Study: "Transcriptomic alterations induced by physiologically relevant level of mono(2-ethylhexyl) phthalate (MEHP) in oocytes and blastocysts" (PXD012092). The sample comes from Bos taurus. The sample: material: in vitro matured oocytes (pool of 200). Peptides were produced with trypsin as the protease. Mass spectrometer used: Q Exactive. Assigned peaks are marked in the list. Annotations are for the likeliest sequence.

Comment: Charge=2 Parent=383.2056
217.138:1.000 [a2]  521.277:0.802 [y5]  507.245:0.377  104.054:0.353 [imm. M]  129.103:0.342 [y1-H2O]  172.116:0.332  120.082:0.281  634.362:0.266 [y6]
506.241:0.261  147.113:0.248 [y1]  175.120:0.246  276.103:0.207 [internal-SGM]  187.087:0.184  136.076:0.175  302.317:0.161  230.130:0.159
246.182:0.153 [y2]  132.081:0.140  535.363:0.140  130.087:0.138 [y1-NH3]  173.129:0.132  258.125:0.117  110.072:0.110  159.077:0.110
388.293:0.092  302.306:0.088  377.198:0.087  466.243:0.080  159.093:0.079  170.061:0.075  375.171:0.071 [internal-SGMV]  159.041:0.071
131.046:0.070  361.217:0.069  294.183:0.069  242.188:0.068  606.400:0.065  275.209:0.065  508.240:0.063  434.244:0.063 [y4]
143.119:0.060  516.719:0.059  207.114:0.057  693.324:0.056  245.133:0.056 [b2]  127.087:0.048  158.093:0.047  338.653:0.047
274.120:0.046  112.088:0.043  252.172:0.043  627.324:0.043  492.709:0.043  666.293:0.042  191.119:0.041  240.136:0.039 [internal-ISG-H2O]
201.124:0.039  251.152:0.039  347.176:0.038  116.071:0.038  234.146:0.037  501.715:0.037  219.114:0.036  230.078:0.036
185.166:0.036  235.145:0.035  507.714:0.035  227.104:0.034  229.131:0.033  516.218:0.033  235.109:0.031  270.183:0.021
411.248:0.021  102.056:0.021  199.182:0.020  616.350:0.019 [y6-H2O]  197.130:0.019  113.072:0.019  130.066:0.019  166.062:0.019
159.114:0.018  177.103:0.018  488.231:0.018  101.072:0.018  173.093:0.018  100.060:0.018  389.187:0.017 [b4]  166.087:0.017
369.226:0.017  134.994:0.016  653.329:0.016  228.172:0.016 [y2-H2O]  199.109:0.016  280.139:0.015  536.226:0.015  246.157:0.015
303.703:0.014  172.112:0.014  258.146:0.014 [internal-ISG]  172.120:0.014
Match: MISGMVK, high, 99%
PTMs: none
Matched intensity: 40%
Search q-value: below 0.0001
Stretches of unproven order: none